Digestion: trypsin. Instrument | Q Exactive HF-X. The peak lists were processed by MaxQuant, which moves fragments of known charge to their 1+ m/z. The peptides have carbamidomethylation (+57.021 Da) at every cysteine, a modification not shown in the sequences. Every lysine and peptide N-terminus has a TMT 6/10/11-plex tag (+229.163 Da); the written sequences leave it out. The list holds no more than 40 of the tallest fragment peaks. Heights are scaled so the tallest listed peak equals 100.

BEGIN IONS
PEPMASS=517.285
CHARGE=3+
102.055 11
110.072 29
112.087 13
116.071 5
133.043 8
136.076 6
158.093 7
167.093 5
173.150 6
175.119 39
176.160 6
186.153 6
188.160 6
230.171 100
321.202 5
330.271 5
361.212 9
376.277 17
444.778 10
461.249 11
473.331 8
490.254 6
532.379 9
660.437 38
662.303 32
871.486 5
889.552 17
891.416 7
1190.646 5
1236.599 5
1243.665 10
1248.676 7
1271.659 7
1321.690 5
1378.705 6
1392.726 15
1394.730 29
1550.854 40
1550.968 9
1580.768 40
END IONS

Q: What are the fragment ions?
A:
| m/z | ion |
|---|---|
| 175.119 | y1 |
| 660.437 | y3 |
| 444.778 | y5^2 |
| 361.212 | b1 |
| 490.254 | b2 |
| 662.303 | b4 |
| 158.093 | y1-17 |
| 102.055 | imm(E) |
| 112.087 | imm(R-17) |
| 230.171 | intact tag |

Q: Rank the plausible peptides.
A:
- MEGDIDKQR [high]